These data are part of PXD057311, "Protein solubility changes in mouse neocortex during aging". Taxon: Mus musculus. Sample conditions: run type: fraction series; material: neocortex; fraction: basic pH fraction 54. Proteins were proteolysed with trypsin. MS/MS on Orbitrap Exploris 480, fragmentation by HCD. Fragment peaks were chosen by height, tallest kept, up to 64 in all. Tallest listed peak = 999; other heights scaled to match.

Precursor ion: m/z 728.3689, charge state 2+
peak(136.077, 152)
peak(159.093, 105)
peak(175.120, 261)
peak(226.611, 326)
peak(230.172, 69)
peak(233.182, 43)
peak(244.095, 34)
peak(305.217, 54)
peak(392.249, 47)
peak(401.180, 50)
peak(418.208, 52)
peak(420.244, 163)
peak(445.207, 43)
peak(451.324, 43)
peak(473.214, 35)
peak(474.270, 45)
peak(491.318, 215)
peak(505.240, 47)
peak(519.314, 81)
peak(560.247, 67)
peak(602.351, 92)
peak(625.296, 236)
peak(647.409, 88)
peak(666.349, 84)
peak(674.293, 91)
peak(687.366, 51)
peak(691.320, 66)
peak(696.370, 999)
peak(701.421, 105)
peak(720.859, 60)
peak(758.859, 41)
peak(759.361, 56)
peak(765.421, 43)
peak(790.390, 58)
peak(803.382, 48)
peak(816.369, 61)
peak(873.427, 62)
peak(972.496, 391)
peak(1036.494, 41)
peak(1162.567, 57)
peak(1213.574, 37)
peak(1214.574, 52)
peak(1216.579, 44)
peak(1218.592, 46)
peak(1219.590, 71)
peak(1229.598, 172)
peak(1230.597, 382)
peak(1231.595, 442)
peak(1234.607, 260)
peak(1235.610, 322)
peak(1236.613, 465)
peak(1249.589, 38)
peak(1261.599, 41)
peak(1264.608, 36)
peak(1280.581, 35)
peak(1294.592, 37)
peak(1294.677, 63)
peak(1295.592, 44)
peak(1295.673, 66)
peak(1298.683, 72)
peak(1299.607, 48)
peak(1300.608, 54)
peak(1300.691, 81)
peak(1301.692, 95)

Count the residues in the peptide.
Length: 9 residues.

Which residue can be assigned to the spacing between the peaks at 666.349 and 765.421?
With a residue mass of 99.068, valine (V) matches the gap of 99.072.

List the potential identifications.
[TMTpro]-DVM[Oxidation]VWSNER (99%)

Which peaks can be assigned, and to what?
precursor-CH4SO^2+ at 696.370; y8-CH4SO at 972.496; y1 at 175.120; a2 at 491.318; b1 at 420.244; imm. W at 159.093; b4-CH4SO at 701.421; b3-CH4SO at 602.351; y5-NH3 at 674.293; b3 at 666.349; b2 at 519.314; y5 at 691.320; y7-CH4SO at 873.427; y6 at 790.390; whole tag at 305.217; y3 at 418.208; y3-NH3 at 401.180; y4 at 505.240; a1 at 392.249; b4 at 765.421; y8 at 1036.494

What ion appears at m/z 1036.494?
The ion at m/z 1036.494 is y8, corresponding to the last 8 residues (VMVWSNER), charge 1+.

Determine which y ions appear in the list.
y1, y3, y4, y5, y6 and y8.